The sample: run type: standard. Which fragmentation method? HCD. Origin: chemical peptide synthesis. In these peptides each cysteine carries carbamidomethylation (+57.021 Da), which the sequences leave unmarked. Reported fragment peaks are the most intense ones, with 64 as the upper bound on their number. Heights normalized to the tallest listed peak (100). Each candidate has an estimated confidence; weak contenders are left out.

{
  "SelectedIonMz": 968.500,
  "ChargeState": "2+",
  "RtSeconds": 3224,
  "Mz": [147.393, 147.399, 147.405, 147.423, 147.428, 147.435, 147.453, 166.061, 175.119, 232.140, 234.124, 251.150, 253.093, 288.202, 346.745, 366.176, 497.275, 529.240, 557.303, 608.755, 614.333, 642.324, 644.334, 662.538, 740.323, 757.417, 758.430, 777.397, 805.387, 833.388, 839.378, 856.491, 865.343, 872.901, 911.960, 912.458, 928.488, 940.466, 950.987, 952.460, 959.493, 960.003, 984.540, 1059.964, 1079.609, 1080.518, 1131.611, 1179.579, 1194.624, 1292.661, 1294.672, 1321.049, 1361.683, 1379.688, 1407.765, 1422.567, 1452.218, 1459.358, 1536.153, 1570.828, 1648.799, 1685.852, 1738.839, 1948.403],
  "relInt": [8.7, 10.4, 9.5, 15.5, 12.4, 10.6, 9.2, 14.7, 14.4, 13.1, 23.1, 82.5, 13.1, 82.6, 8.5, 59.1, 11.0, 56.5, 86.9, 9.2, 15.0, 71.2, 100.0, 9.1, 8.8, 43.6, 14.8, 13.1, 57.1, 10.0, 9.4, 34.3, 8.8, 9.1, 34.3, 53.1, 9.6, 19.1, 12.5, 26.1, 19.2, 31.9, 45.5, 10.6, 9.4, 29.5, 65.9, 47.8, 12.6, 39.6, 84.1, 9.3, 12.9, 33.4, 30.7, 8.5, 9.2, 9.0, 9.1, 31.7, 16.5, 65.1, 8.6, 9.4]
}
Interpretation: IHDYLYFQVLSPGDIR (0.99)
Molecular formula: C91H134N22O25
Calculated mass: 1934.9890 Da
Observed mass: 1934.985 Da
Order not shown by the fragments: P12-D14
Ion assignments:
| m/z | ion |
|---|---|
| 175.12 | y_1 |
| 251.15 | b_2 |
| 253.09 | internal-HD |
| 288.20 | y_2 |
| 366.18 | b_3 |
| 529.24 | b_4 |
| 557.30 | y_5 |
| 614.33 | a_5 |
| 642.32 | b_5 |
| 644.33 | y_6 |
| 757.42 | y_7 |
| 777.40 | y_13-NH3²⁺ |
| 805.39 | b_6 |
| 856.49 | y_8 |
| 911.96 | y_15²⁺ |
| 912.46 | y_15²⁺ iso1 |
| 952.46 | b_7 |
| 959.49 | precursor-H2O²⁺ |
| 960.00 | precursor-H2O²⁺ iso1 |
| 984.54 | y_9 |
| 1080.52 | b_8 |
| 1131.61 | y_10 |
| 1179.58 | b_9 |
| 1292.66 | b_10 |
| 1294.67 | y_11 |
| 1361.68 | b_11-H2O |
| 1379.69 | b_11 |
| 1407.77 | y_12 |
| 1570.83 | y_13 |
| 1648.80 | b_14 |
| 1685.85 | y_14 |